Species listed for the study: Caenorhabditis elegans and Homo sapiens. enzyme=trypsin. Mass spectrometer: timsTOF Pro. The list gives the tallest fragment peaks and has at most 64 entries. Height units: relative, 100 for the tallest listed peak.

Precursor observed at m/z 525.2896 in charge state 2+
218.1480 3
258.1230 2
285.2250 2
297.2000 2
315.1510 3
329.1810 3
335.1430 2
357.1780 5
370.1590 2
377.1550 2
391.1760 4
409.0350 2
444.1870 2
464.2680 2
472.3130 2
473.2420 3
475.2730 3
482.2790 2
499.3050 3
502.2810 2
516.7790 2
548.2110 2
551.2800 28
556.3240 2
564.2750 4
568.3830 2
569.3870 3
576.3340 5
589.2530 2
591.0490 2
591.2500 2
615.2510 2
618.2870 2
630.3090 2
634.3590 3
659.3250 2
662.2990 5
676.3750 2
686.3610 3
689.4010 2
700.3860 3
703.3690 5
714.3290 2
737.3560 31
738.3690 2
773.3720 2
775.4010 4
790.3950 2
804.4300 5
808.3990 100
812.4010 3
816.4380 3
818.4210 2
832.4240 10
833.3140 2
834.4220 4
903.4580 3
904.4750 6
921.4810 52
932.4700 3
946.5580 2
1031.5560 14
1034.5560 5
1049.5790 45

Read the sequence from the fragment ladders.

Precursor at m/z 525.2896 and 2+, hence neutral mass 1048.565 Da.

y ladder, starting at 19.018 for water plus a proton, read from the C-terminus:
y2 218.1480: +199.1302 = tentatively A + K, order unknown
y ion 551.2800: +333.1320 = tentatively F + W, or M(+15.99) + W, order unknown
y ion 737.3560: +186.0760 = W
y ion 808.3990: +71.0430 = A
y ion 921.4810: +113.0820 = L/I
Intact peptide (MH+) less the final y ion: 128.09 = K

From the N-terminus, the b series, with one proton (1.007) as its origin:
b ion 499.3050: +498.2977 = a gap (residues unknown)
b ion 556.3240: +57.0190 = G
b ion 832.4240: +276.1000 = tentatively E + F, order unknown
b ion 903.4580: +71.0340 = A
Going from the last b ion to the whole peptide (MH+ minus water): 128.10 = K

Combined: KLAWG[gap 276.1000]AK. These steps give only the mass of each gap. Read L as L or I.

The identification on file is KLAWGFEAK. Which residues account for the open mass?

FE weighs 276.111, for the gap of 276.1000.
Total: 1048.571 Da calculated, 1048.565 Da from the precursor.

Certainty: 99%
Fragment annotation: y2 at 218.1480, y5 at 551.2800, y6 at 737.3560, y7 at 808.3990, y8 at 921.4810, b4 at 499.3050, b5 at 556.3240, b7 at 832.4240, b8 at 903.4580, y3-18 at 329.1810, y7-18 at 790.3950, b4-17 at 482.2790, b6-17 at 686.3610, a3 at 285.2250, p-17(2+) at 516.7790, p at 1049.5790, int(AW) at 258.1230, int(WGF) at 391.1760